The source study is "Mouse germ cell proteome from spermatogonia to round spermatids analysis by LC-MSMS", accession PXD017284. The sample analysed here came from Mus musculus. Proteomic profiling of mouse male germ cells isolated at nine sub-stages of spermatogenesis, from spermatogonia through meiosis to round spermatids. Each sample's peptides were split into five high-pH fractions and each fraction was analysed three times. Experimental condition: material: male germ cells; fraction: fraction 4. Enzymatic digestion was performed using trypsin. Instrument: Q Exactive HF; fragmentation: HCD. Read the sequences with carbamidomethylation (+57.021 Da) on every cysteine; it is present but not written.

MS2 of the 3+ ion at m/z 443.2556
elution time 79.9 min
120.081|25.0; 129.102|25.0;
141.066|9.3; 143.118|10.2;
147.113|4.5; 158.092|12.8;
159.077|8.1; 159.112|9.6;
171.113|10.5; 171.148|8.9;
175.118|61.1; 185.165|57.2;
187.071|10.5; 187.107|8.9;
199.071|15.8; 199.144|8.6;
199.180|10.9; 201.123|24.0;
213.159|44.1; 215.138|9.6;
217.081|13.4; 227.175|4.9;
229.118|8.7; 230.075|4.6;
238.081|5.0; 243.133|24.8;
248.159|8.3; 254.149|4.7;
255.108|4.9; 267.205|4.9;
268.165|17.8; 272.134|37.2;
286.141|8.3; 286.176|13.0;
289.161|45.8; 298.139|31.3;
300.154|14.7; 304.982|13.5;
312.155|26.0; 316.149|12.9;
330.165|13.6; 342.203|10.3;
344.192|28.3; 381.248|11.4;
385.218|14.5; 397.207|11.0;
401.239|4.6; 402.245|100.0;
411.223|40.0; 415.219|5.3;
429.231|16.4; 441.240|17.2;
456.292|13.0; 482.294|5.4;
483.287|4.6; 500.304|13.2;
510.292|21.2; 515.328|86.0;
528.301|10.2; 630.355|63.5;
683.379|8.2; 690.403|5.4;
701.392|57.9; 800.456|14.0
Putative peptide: VLESVVADLLNR
How sure: very strong
Lower-ranked matches: none in contention
Intensity explained: 84%
Bonds covered: 10 of 11
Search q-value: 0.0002
Protein's organism: Mus musculus
Residues the ladder does not order: V1-L2
Ions assigned:
mz,ion
175.118,y1
289.161,y2
402.245,y3
515.328,y4
630.355,y5
701.392,y6
800.456,y7
213.159,b2
342.203,b3
429.231,b4
528.301,b5
158.092,y1-17
272.134,y2-17
385.218,y3-17
683.379,y6-18
411.223,b4-18
510.292,b5-18
185.165,a2
401.239,a4
500.304,a5
143.118,VA-28 internal
159.077,AD-28 internal
159.112,SV-28 internal
171.113,VA internal
171.148,VV-28 internal
187.071,AD internal
187.107,SV internal
199.071,ES-18 internal
199.144,VV internal
199.180,LL-28 internal
201.123,DL-28 internal
215.138,LE-28 internal
217.081,ES internal
227.175,LL internal
229.118,DL internal
243.133,LE internal
268.165,SVV-18 internal
286.141,VAD internal
286.176,SVV internal
298.139,ESV-18 internal
300.154,ADL internal
312.155,LES-18 internal
316.149,ESV internal
330.165,LES internal
415.219,ESVV internal